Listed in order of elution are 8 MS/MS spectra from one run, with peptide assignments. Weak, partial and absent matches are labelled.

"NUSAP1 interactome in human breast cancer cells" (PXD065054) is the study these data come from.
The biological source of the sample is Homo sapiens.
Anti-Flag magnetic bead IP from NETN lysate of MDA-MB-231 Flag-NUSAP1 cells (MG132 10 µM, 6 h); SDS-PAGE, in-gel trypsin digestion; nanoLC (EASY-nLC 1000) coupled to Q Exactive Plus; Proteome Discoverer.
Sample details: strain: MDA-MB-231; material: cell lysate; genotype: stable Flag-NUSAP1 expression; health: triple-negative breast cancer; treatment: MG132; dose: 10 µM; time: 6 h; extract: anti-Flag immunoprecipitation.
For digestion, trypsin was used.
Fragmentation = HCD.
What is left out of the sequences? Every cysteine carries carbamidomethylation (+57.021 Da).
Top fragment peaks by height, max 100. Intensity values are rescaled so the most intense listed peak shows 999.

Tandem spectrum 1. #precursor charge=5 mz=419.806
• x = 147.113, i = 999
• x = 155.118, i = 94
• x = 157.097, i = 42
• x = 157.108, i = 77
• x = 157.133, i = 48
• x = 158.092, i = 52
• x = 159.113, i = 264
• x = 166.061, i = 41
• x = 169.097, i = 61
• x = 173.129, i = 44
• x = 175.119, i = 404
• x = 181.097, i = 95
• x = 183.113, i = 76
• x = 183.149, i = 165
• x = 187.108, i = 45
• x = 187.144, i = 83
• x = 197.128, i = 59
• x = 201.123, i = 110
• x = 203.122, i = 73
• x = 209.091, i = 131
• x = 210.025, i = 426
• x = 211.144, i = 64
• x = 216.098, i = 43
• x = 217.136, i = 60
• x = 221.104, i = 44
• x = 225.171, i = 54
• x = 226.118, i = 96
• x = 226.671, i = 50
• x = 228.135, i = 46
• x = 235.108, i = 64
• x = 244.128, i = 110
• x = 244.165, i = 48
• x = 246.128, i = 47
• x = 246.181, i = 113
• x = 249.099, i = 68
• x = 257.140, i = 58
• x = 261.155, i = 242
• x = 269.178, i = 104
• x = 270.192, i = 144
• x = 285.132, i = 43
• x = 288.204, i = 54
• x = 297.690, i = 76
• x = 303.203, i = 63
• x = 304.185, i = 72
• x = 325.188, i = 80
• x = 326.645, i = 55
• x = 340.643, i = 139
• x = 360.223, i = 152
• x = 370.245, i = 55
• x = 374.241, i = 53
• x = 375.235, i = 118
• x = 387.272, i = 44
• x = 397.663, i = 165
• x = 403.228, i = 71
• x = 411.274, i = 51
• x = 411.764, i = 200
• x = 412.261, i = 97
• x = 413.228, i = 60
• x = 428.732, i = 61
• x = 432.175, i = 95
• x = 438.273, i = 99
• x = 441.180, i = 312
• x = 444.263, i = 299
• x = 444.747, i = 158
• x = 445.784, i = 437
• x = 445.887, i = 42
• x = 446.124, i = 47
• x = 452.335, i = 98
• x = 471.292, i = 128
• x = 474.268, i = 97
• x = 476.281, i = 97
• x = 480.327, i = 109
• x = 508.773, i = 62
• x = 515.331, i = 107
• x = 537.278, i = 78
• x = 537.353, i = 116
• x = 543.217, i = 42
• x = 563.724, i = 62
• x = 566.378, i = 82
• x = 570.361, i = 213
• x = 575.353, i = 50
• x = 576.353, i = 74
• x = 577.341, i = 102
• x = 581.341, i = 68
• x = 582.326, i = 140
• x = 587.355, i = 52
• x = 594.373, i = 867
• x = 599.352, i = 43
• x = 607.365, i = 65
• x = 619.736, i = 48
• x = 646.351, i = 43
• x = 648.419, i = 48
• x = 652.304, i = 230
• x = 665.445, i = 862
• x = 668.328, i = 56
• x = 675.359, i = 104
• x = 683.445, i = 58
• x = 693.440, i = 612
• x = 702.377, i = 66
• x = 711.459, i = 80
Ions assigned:
  147.113 y1
  261.155 y2
  374.241 y3
  471.292 y4
  599.352 y5
  285.132 b2
  543.217 b4
  340.643 b5²⁺
  397.663 b6²⁺
  441.180 b7²⁺
  563.724 b9²⁺
  244.128 y2-NH3
  582.326 y5-NH3
  476.281 y8-H2O²⁺
  432.175 b7-H2O²⁺
  619.736 b10-NH3²⁺
  257.140 a2
  325.188 internal-PIN
  370.245 internal-LKQ
Top candidate: HFEEHNSMNELKQPINK, near certain
Formula: C90H139N27O29S; Measured neutral mass: 2093.994 Da; Stretches of unproven order: H1-F2, M8-N9, E10-K12
Probably co-isolated: RIPIGGVK (2+, m/z 420.28): y2 246.181, b2 270.192, y3 303.203, y4 360.223, b4 480.327, b5 537.353, y6 570.361, b6 594.373, y7 683.445, b7 693.440

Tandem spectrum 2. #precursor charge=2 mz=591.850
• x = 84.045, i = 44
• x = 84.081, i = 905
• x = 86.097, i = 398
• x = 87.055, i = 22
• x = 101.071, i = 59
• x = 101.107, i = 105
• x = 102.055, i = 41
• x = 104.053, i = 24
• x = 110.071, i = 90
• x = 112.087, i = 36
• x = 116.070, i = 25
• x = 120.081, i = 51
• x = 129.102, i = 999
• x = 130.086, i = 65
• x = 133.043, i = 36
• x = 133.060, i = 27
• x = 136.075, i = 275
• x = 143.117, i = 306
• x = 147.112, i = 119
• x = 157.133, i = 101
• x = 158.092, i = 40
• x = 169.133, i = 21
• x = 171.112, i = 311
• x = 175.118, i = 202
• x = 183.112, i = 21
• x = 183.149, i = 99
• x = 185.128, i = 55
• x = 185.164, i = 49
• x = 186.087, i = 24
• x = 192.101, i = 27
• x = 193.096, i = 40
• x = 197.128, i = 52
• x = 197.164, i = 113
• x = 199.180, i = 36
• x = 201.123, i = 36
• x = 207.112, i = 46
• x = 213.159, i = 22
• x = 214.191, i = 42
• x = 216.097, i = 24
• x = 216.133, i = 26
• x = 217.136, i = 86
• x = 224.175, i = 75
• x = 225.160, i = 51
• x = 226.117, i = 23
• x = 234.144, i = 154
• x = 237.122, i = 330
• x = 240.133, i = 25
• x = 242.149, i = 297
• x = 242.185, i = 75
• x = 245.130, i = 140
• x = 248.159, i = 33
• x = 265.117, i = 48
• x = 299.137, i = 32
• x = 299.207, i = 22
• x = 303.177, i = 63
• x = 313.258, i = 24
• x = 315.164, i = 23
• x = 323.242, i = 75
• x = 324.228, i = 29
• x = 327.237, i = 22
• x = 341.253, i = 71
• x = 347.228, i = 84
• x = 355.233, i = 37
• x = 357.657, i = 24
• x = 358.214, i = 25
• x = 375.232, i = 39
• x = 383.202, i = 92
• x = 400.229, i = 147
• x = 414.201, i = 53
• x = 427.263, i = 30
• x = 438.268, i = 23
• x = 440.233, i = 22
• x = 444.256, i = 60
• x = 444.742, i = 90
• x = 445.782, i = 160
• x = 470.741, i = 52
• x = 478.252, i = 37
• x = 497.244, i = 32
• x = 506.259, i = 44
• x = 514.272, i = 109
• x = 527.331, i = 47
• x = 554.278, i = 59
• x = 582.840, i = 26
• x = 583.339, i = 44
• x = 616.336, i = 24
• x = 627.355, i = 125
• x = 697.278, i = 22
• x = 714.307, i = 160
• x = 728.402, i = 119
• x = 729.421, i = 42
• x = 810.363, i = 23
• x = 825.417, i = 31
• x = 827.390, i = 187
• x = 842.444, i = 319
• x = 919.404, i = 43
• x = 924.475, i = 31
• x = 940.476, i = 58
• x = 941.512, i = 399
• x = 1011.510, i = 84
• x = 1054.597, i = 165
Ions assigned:
  175.118 y1
  303.177 y3
  400.229 y4
  514.272 y5
  627.355 y6
  728.402 y7
  842.444 y8
  941.512 y9
  1054.597 y10
  242.185 b2
  341.253 b3
  158.092 y1-NH3
  383.202 y4-NH3
  497.244 y5-NH3
  825.417 y8-NH3
  224.175 b2-H2O
  225.160 b2-NH3
  323.242 b3-H2O
  324.228 b3-NH3
  438.268 b4-NH3
  101.107 a1
  214.191 a2
  313.258 a3
  582.840 prec-H2O²⁺
  583.339 prec-NH3²⁺
  226.117 internal-PGA
  315.164 internal-VNT
  84.081 imm. K-NH3
  86.097 imm. L/I
  87.055 imm. N
  112.087 imm. R-NH3
Top candidate: KLVNTINPGAR, near certain
Formula: C51H91N17O15; Protein match: Regulator of nonsense transcripts 1 (UPF1, Q92900); Measured neutral mass: 1181.685 Da; Stretches of unproven order: G9-A10

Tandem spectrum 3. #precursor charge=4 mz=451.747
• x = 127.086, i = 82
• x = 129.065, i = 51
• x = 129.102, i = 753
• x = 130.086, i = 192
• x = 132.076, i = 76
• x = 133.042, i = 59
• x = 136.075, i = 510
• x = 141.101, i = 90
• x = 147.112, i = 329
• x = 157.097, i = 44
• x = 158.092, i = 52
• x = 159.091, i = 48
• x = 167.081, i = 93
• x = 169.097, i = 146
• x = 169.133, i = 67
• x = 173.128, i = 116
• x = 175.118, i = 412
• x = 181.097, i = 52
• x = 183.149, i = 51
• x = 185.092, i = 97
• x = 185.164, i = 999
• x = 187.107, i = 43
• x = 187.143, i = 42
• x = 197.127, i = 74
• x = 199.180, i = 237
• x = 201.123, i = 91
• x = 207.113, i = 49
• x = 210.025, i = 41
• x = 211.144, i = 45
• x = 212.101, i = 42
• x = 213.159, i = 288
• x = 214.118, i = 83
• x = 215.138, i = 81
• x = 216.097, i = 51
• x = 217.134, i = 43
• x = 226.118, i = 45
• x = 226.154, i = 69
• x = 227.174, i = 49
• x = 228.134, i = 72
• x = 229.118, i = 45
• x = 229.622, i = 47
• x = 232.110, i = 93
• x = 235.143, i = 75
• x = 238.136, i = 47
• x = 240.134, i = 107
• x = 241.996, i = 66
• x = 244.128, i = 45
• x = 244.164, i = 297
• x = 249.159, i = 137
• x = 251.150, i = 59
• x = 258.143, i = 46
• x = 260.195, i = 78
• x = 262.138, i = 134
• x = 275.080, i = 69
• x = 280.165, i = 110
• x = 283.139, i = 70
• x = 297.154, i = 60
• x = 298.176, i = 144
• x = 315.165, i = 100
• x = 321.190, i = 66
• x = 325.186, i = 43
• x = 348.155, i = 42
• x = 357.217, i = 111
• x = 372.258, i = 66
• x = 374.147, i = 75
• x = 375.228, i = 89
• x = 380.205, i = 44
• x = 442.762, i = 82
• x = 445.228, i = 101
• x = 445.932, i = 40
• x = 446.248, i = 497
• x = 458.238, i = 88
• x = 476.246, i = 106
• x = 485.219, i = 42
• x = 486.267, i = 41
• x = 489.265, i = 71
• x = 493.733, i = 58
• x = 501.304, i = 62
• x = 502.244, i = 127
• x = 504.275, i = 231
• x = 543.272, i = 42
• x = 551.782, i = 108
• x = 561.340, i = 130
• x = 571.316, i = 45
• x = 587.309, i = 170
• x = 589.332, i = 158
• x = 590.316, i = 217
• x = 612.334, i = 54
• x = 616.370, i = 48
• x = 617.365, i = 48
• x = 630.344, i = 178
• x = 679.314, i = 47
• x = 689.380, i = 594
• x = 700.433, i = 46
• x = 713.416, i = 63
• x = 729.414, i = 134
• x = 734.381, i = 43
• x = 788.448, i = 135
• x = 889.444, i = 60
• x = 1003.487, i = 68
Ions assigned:
  147.112 y1
  244.164 y2
  372.258 y3
  501.304 y4
  630.344 y5
  729.414 y6
  889.444 y7
  445.228 y7²⁺
  297.154 y7³⁺
  1003.487 y8
  502.244 y8²⁺
  551.782 y9²⁺
  476.246 b4
  589.332 b5
  129.102 y1-H2O
  130.086 y1-NH3
  226.154 y2-H2O
  612.334 y5-H2O
  493.733 y8-NH3²⁺
  543.272 y9-NH3²⁺
  458.238 b4-H2O
  229.622 b4-H2O²⁺
  571.316 b5-H2O
  561.340 a5
  280.165 internal-PSI-H2O
  298.176 internal-PSI
  348.155 internal-YPS
  374.147 internal-VNC
  133.042 imm. C(cam)
  136.075 imm. Y
Top candidate: KYPSIIVNCVEEKPK, near certain
Formula: C81H134N20O24S; Protein match: 5'-3' exoribonuclease 2 (XRN2, Q9H0D6); Measured neutral mass: 1802.959 Da; Stretches of unproven order: K1-S4

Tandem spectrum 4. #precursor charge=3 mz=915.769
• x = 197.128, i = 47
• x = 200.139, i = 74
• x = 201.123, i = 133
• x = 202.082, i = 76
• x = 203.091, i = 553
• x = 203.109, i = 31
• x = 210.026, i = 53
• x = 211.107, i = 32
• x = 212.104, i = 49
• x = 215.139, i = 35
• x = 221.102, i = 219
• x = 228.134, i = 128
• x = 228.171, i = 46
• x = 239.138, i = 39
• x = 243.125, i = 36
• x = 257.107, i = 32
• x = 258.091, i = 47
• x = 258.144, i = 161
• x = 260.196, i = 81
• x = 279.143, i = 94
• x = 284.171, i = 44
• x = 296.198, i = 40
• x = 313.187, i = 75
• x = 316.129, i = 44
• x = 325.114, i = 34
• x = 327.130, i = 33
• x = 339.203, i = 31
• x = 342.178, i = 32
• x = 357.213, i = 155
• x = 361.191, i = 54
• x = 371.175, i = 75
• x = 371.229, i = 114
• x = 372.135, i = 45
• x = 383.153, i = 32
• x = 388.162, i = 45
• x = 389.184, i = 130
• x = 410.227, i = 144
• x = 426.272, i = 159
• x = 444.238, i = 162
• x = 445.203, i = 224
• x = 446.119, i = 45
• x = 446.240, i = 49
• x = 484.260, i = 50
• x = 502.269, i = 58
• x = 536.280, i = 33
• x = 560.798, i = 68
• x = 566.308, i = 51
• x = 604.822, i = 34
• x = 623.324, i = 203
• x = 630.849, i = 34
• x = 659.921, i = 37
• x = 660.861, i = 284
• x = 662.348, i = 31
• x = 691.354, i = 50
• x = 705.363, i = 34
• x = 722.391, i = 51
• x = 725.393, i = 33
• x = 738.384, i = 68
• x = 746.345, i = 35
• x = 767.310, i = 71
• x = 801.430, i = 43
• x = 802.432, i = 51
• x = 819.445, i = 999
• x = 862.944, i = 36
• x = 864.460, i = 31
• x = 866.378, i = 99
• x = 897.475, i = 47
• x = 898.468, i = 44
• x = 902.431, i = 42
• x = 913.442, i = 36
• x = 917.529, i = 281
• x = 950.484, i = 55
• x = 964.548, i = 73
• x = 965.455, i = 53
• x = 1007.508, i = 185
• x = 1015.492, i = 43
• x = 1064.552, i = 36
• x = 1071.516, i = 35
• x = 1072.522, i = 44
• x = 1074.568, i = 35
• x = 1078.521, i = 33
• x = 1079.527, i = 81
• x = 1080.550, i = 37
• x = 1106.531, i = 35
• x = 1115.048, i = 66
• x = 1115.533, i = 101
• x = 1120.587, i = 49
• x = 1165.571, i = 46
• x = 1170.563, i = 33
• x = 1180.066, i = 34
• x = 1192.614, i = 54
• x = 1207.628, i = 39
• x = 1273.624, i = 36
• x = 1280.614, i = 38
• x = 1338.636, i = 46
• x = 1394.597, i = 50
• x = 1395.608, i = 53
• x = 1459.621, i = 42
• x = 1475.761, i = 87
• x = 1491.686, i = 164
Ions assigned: none made
Top candidate: no confident match
Measured neutral mass: 2744.285 Da

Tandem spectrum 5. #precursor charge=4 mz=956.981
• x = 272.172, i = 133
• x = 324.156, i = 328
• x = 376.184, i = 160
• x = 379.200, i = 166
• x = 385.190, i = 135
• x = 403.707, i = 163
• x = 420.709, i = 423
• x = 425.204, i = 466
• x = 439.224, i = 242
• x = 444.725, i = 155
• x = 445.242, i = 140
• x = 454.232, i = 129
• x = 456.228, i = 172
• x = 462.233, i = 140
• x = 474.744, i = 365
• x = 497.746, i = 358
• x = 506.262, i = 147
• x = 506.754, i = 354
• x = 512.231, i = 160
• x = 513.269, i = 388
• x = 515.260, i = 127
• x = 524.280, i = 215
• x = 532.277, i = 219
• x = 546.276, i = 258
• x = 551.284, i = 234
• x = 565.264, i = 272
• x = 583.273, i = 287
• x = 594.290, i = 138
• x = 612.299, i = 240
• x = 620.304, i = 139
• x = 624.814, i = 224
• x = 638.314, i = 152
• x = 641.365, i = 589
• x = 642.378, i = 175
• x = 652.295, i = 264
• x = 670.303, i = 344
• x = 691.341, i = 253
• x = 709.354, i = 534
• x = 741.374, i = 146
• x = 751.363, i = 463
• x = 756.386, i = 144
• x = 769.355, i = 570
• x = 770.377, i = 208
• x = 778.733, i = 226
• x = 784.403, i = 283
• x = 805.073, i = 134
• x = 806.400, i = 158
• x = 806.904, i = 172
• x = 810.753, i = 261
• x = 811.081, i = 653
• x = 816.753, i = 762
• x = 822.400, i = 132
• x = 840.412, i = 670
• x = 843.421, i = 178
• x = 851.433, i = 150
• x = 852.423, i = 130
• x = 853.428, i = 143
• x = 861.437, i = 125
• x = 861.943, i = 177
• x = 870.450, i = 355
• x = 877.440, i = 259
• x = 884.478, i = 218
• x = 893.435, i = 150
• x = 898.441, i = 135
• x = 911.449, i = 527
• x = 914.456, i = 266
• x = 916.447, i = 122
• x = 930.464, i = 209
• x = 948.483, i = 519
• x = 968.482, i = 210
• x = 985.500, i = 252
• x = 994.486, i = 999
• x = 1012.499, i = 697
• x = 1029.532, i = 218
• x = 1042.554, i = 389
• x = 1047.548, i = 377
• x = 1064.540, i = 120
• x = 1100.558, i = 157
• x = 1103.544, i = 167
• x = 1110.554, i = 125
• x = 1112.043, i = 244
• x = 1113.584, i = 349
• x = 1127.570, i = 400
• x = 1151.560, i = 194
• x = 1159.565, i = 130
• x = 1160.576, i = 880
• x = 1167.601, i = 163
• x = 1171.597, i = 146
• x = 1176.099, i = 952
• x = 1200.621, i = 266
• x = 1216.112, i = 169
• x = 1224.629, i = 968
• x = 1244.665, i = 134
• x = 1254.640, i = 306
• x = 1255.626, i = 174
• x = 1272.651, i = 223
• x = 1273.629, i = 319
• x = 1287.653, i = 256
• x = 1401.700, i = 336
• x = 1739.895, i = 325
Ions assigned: none made
Top candidate: no confident match
Measured neutral mass: 3823.895 Da

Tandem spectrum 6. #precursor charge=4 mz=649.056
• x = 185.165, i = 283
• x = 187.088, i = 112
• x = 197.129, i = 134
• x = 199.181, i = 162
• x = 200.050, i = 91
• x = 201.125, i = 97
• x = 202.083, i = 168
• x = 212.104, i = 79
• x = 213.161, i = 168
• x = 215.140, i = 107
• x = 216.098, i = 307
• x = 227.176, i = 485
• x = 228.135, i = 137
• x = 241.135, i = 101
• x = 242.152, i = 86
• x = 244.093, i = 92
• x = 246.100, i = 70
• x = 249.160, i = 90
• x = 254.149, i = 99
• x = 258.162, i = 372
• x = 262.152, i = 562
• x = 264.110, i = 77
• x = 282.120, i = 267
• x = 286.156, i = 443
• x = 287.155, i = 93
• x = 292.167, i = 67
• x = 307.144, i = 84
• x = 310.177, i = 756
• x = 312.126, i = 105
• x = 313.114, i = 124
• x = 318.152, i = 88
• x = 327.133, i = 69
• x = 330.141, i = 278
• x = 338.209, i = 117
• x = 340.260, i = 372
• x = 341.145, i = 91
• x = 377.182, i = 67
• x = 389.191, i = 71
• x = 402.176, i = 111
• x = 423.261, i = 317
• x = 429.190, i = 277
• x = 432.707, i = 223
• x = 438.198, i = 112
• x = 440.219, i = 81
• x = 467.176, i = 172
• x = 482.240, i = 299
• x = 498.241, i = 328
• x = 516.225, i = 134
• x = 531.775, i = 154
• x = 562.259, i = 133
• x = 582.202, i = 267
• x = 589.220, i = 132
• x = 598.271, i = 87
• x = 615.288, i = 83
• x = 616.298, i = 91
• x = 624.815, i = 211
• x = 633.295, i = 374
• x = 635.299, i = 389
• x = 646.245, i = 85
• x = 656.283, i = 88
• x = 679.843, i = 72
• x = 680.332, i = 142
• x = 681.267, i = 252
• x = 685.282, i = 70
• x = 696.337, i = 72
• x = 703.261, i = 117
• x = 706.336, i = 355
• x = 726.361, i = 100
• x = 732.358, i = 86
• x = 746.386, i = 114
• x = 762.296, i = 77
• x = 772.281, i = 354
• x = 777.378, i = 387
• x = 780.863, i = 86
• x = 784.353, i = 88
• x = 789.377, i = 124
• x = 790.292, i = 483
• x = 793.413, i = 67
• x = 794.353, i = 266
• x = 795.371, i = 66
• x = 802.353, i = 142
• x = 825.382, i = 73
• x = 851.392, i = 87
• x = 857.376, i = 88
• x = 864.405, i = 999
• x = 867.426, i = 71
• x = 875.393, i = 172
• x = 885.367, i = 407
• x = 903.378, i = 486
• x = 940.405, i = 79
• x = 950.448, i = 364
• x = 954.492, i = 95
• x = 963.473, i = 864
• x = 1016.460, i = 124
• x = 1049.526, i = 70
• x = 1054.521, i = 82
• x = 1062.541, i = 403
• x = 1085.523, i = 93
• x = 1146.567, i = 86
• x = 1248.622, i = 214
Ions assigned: none made
Top candidate: no peptide assigned
Measured neutral mass: 2592.195 Da

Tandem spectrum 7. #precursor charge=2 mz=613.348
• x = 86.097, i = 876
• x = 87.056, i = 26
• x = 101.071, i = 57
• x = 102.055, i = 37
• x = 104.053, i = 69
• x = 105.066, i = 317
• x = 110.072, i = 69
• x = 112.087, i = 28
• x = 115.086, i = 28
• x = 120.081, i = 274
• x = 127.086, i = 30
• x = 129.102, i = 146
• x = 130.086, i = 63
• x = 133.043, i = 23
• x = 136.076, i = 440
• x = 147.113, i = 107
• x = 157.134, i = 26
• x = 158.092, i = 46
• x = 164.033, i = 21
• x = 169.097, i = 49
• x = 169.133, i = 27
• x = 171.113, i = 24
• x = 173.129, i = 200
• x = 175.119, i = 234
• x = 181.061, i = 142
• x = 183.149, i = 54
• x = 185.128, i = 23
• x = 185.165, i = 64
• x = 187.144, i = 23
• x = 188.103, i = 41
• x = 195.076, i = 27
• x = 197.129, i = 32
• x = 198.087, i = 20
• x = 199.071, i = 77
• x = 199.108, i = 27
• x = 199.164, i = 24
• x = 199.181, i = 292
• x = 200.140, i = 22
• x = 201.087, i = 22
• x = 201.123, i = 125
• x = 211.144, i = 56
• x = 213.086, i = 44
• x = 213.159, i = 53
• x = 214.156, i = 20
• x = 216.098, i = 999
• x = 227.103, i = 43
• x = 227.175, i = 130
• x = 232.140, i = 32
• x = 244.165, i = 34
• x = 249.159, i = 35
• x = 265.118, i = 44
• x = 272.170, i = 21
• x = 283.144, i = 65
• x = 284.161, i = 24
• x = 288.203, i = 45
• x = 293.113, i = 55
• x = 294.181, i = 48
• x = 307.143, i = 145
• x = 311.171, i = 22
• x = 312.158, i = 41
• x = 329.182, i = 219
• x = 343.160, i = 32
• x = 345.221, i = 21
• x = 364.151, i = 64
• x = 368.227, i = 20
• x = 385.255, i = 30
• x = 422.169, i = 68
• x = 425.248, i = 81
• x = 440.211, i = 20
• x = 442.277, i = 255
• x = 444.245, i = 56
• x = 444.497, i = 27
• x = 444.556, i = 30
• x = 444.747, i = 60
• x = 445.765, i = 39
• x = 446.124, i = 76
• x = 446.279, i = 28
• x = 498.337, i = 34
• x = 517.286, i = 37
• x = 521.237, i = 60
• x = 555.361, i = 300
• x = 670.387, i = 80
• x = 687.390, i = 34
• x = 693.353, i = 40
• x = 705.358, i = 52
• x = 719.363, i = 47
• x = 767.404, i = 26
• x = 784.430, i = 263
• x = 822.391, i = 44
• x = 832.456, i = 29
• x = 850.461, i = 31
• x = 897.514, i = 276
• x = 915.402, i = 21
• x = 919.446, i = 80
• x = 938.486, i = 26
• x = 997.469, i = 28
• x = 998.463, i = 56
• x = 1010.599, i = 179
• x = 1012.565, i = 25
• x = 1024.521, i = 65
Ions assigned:
  175.119 y1
  288.203 y2
  345.221 y3
  784.430 y7
  185.128 b2
  938.486 b9
  158.092 y1-NH3
  767.404 y7-NH3
  517.286 b10-H2O²⁺
  157.134 a2
  86.097 imm. L/I
  101.071 imm. Q
  102.055 imm. E
  112.087 imm. R-NH3
Top candidate: LAKEVDPQGLR, very likely; LAKEVDQPGLR, long shot
The order of two neighbouring residues is in doubt.
Formula: C53H92N16O17; Measured neutral mass: 1224.681 Da; Stretches of unproven order: L1-A2, K3-E4, V5-Q8

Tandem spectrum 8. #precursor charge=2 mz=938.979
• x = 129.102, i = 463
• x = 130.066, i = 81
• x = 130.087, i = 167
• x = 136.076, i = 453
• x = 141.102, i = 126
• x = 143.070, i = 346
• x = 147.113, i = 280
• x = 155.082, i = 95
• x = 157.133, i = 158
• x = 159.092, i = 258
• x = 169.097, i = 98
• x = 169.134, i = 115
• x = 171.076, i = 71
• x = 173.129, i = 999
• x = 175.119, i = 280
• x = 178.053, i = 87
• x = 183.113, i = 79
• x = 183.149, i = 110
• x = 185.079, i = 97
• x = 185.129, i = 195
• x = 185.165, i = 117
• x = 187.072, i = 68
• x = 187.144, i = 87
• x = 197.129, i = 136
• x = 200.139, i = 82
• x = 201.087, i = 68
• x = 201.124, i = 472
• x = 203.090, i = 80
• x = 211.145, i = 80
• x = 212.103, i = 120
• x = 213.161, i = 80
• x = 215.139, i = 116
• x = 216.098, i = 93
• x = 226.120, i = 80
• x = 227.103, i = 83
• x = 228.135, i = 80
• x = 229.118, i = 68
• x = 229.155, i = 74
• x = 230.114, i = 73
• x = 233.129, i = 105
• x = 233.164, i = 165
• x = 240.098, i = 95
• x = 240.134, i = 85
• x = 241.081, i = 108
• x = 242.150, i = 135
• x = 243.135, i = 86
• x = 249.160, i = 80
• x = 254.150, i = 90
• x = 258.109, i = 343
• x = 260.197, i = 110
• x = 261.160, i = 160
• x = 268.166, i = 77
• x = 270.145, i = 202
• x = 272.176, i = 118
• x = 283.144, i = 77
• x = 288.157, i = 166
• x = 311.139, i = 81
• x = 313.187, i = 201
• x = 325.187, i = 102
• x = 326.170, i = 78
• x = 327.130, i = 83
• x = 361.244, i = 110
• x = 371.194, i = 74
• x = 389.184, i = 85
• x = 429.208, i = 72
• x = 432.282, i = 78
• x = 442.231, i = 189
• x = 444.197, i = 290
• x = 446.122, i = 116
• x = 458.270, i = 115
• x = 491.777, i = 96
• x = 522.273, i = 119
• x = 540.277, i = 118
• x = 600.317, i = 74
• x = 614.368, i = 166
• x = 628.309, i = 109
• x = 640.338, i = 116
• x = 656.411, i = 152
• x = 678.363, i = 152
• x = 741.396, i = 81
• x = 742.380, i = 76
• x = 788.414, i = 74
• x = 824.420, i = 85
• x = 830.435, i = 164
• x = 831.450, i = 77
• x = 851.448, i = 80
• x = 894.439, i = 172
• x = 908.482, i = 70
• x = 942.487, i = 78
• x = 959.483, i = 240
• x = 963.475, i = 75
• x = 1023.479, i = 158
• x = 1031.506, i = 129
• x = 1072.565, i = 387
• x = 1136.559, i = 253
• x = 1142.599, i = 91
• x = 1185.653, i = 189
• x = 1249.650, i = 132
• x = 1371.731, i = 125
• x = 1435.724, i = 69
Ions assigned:
  175.119 y1
  522.273 y4
  678.363 y6
  894.439 y8
  1023.479 y9
  1136.559 y10
  1249.650 y11
  1435.724 y12
  185.129 b2
  313.187 b3
  442.231 b4
  628.309 b5
  741.396 b6
  458.270 y4-CH4SO
  830.435 y8-CH4SO
  959.483 y9-CH4SO
  1072.565 y10-CH4SO
  1185.653 y11-CH4SO
  1371.731 y12-CH4SO
  157.133 a2
  600.317 a5
  159.092 imm. W
Top candidate: ALQEWILETDGVSLM[Oxidation]R, near certain
Formula: C82H133N21O27S; Protein match: DNA-directed RNA polymerase II subunit RPB1 (POLR2A, P24928); Measured neutral mass: 1875.943 Da; Stretches of unproven order: A1-L2, T9-D10, G11-V12, S13-M15